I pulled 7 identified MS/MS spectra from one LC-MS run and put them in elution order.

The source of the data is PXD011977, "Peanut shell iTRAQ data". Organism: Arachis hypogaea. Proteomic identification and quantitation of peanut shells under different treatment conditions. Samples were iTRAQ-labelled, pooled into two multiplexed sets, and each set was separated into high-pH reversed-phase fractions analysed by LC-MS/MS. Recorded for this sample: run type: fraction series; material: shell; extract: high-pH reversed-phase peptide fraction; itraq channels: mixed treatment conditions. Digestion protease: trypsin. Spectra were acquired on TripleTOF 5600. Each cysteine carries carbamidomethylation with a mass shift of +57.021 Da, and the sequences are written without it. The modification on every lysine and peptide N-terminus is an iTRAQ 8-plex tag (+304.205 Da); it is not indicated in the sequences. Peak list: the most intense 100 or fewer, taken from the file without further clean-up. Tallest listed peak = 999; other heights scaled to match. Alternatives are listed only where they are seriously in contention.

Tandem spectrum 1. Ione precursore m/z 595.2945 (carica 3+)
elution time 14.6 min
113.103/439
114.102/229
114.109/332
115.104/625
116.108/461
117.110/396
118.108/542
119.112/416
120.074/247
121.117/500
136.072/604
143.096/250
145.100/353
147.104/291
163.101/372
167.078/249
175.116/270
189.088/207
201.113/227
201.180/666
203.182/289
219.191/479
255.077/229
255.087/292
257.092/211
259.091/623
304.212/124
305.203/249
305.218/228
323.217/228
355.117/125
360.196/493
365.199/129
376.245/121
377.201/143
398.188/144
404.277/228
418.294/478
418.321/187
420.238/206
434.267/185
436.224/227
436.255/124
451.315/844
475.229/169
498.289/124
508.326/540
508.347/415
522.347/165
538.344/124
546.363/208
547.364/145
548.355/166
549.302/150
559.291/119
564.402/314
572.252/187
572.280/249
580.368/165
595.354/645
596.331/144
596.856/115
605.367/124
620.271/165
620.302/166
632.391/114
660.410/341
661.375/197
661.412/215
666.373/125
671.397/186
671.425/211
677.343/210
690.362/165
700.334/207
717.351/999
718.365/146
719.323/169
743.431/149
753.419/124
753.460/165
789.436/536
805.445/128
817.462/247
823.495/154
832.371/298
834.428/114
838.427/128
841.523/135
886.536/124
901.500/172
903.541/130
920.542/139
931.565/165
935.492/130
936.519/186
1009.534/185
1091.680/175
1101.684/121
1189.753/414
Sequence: LQNEYDPNEMAR 0.90
Mods: only the fixed ones
Molecular formula: C68[13C]7H118N21[15N]O26S
Fragment ions: 175.116 (y1), 377.201 (y3), 620.271 (y5), 832.371 (y7), 418.294 (b1), 546.363 (b2), 660.410 (b3), 789.436 (b4), 935.492 (b5-NH3), 632.391 (a3), 113.103 (tag reporter), 114.102 (tag reporter), 114.109 (tag reporter), 115.104 (tag reporter), 116.108 (tag reporter), 117.110 (tag reporter), 118.108 (tag reporter), 119.112 (tag reporter), 121.117 (tag reporter), 547.364 (b2 iso1), 661.412 (b3 iso1)

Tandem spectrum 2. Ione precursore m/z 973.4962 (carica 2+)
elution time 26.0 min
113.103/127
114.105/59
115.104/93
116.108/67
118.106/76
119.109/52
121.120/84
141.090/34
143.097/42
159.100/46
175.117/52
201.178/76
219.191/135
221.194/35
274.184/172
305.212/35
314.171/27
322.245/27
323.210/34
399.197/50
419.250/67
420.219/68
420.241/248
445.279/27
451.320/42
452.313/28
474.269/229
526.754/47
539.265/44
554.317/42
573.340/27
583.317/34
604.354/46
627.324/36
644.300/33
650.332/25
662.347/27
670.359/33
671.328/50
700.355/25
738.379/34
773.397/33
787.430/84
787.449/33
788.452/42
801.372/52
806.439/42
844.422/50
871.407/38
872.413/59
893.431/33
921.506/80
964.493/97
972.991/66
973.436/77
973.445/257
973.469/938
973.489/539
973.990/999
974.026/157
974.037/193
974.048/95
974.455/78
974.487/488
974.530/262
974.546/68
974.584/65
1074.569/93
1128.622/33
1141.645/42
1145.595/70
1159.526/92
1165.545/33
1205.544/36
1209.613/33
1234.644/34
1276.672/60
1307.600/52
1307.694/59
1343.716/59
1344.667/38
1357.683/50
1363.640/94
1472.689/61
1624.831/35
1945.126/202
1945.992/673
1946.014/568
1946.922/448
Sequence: DYSMATADVVDAEVR 0.99
Mods: only the fixed ones
Molecular formula: C75[13C]7H132N21[15N]O30S
Fragment ions: 175.117 (y1), 274.184 (y2), 474.269 (y4), 787.430 (y7), 1145.595 (y11), 1363.640 (y13), 420.241 (b1), 801.372 (b4), 872.413 (b5), 1159.526 (b8), 1357.683 (b10), 1472.689 (b11), 670.359 (y6-H2O), 671.328 (y6-NH3), 844.422 (a5), 314.171 (DVV internal), 305.212 (cleaved tag), 113.103 (tag reporter), 114.105 (tag reporter), 115.104 (tag reporter), 116.108 (tag reporter), 118.106 (tag reporter), 119.109 (tag reporter), 121.120 (tag reporter)

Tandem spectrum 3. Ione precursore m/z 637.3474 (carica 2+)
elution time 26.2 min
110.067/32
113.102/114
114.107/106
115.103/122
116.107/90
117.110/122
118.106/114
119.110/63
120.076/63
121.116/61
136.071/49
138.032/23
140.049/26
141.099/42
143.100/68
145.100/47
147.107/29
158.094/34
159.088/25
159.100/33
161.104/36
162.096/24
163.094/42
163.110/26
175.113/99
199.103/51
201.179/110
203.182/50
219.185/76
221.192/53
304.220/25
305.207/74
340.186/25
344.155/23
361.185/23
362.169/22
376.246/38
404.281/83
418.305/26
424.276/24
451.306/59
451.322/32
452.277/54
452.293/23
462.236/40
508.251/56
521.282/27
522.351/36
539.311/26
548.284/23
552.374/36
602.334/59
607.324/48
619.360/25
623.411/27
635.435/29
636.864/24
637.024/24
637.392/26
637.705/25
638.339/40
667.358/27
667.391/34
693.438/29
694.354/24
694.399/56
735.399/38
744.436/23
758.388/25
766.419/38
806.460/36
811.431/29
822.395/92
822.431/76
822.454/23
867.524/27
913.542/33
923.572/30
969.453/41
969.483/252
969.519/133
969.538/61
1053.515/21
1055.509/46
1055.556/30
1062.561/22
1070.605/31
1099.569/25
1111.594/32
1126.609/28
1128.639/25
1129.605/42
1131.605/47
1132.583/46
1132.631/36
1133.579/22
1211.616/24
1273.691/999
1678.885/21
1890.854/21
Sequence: FSQVFGER 0.90
Mods: only the fixed ones
Molecular formula: C51[13C]7H88N15[15N]O16
Fragment ions: 361.185 (y3), 508.251 (y4), 607.324 (y5), 822.395 (y7), 452.277 (b1), 539.311 (b2), 667.358 (b3), 1099.569 (b7), 158.094 (y1-NH3), 344.155 (y3-NH3), 113.102 (tag reporter), 114.107 (tag reporter), 115.103 (tag reporter), 116.107 (tag reporter), 117.110 (tag reporter), 118.106 (tag reporter), 119.110 (tag reporter), 121.116 (tag reporter)

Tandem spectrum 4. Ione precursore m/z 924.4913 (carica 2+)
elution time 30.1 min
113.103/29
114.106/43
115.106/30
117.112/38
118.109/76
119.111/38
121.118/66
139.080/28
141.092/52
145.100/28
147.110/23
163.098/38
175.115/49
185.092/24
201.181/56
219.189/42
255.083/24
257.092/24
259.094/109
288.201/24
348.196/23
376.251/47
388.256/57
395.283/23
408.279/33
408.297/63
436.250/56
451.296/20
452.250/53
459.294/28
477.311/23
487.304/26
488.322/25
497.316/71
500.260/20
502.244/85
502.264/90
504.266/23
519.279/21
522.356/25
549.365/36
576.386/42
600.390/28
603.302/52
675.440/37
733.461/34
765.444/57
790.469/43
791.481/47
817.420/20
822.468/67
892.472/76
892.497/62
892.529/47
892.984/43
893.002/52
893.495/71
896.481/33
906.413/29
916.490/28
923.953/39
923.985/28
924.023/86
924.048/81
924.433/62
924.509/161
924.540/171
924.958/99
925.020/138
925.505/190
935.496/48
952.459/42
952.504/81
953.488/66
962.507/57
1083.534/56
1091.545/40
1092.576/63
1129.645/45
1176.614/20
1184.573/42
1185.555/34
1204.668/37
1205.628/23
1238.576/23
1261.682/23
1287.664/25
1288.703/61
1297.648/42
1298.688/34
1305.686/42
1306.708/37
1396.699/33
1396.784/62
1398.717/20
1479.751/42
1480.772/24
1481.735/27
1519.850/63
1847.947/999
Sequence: M[+15.9949]VLTMPSYTSLER 0.90
Mods: oxidation on M1
Molecular formula: C73[13C]7H134N19[15N]O25S2
Fragment ions: 952.459 (y8), 1083.534 (y9), 1184.573 (y10), 1297.648 (y11), 1396.699 (y12), 452.250 (b1), 765.444 (b4), 896.481 (b5), 1847.947 (precursor), 113.103 (tag reporter), 114.106 (tag reporter), 115.106 (tag reporter), 117.112 (tag reporter), 118.109 (tag reporter), 119.111 (tag reporter), 121.118 (tag reporter)

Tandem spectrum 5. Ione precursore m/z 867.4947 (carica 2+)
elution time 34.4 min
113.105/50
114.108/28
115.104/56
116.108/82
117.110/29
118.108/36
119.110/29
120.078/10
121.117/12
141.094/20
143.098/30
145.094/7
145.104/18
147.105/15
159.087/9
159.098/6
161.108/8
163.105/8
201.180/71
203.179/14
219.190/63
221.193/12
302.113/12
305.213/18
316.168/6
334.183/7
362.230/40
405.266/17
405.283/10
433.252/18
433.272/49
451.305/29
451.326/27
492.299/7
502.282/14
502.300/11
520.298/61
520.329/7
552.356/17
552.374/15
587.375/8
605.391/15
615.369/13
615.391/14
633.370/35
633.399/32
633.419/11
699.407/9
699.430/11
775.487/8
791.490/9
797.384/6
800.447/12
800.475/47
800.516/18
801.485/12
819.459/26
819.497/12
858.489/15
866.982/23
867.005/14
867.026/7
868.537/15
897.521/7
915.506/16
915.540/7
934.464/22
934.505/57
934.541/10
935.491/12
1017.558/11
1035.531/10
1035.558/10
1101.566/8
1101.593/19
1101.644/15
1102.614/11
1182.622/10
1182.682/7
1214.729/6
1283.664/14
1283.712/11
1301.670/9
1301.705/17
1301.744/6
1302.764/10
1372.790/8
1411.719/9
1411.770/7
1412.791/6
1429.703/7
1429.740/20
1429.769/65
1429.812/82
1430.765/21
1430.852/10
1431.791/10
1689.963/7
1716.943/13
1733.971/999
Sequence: GASIWDTFTK 0.99
Mods: only the fixed ones
Molecular formula: C66[13C]14H124N18[15N]2O22
Fragment ions: 451.326 (y1), 552.374 (y2), 699.430 (y3), 800.475 (y4), 915.506 (y5), 1101.593 (y6), 1301.705 (y8), 362.230 (b1), 433.272 (b2), 520.298 (b3), 633.399 (b4), 819.459 (b5), 934.505 (b6), 1035.531 (b7), 1182.622 (b8), 1283.664 (b9), 1283.712 (y8-H2O), 502.300 (b3-H2O), 615.369 (b4-H2O), 405.283 (a2), 492.299 (a3), 605.391 (a4), 858.489 (precursor-H2O++), 1733.971 (precursor), 305.213 (cleaved tag), 113.105 (tag reporter), 114.108 (tag reporter), 115.104 (tag reporter), 116.108 (tag reporter), 117.110 (tag reporter), 118.108 (tag reporter), 119.110 (tag reporter), 121.117 (tag reporter), 801.485 (y4 iso1)

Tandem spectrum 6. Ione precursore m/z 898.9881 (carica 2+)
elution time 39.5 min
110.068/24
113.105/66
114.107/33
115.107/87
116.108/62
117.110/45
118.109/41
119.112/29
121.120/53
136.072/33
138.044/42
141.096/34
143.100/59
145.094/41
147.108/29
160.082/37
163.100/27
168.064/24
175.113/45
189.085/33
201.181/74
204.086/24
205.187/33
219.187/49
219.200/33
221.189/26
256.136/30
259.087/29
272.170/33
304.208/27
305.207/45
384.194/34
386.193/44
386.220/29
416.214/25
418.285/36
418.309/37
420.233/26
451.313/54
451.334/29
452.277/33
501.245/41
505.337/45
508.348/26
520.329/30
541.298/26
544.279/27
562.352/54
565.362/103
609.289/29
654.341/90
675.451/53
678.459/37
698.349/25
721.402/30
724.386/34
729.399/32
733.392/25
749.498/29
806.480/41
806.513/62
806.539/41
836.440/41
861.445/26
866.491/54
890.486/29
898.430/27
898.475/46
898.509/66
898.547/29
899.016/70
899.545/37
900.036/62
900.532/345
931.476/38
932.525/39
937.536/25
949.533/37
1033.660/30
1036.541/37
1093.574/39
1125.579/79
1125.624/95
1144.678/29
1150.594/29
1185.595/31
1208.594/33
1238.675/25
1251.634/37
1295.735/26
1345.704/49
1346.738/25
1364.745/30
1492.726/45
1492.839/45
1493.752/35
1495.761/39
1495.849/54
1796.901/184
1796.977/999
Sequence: FSDVLAFSGPAPER 0.90
Mods: only the fixed ones
Molecular formula: C75[13C]7H125N20[15N]O24
Fragment ions: 931.476 (y9), 1345.704 (y13), 452.277 (b1), 654.341 (b3), 866.491 (b5), 937.536 (b6), 384.194 (y3-NH3), 609.289 (y6-NH3), 1125.624 (y11-H2O), 890.486 (precursor-NH3++), 113.105 (tag reporter), 114.107 (tag reporter), 115.107 (tag reporter), 116.108 (tag reporter), 117.110 (tag reporter), 118.109 (tag reporter), 119.112 (tag reporter), 121.120 (tag reporter)

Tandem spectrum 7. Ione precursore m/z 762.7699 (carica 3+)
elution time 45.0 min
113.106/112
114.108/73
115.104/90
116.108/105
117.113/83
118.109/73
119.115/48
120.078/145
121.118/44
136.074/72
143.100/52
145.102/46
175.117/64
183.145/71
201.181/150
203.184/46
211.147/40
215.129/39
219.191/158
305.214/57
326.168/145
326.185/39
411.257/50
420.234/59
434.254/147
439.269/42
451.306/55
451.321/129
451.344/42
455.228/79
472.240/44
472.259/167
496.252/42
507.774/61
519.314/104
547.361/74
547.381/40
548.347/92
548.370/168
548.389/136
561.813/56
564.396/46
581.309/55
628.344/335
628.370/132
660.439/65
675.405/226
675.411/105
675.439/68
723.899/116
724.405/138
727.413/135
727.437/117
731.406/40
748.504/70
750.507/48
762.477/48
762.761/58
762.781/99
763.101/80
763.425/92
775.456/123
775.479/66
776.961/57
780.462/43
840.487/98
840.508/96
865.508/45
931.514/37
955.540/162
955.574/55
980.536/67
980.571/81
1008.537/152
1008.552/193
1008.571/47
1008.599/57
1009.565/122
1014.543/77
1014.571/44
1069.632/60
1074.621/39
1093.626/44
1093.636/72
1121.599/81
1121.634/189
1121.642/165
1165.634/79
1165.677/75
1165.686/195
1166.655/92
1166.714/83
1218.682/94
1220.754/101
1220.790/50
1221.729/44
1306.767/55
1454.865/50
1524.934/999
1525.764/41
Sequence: RVDGFEIPLDLVGVPAER 0.99
Mods: only the fixed ones
Molecular formula: C96[13C]7H168N27[15N]O30
Protein: NAD-dependent epimerase/dehydratase domain-containing protein (Ahy_Scaffold1g107400, A0A444WVP5)
Position in protein: 216-233
Taxon: Arachis hypogaea
Fragment ions: 175.117 (y1), 472.259 (y4), 628.344 (y6), 727.413 (y7), 840.487 (y8), 955.540 (y9), 1165.677 (y11), 675.411 (b3), 1008.537 (b6), 1121.634 (b7), 1218.682 (b8), 723.899 (b10++), 455.228 (y4-NH3), 496.252 (b6-NH3++), 1093.636 (a7), 762.761 (precursor+++), 305.214 (cleaved tag), 113.106 (tag reporter), 114.108 (tag reporter), 115.104 (tag reporter), 116.108 (tag reporter), 117.113 (tag reporter), 118.109 (tag reporter), 119.115 (tag reporter), 121.118 (tag reporter), 724.405 (b10++ iso1), 763.101 (precursor+++ iso1)